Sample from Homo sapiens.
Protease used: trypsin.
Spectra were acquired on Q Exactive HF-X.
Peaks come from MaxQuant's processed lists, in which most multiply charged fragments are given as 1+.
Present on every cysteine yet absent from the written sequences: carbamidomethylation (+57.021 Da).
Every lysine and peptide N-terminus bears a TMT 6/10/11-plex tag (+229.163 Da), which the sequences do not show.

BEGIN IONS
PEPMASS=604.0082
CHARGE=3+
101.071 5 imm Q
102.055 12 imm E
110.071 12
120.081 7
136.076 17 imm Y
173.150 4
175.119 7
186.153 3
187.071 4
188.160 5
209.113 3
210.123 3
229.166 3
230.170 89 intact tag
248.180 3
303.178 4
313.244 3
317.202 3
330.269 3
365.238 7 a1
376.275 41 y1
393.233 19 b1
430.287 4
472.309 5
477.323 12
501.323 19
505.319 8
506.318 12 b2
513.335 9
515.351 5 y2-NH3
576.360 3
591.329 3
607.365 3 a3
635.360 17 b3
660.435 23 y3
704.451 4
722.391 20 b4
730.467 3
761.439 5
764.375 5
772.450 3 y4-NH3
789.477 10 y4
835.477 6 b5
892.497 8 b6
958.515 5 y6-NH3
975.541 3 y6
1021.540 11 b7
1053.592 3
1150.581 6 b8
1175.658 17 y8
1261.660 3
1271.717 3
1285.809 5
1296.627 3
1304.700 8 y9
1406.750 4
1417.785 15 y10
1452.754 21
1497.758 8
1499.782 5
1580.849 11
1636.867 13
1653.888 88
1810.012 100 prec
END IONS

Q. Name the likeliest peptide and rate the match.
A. YLESLGEEQRK
Reliability: firm, 99%

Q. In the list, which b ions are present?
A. b1, b2, b3, b4, b5, b6, b7 and b8.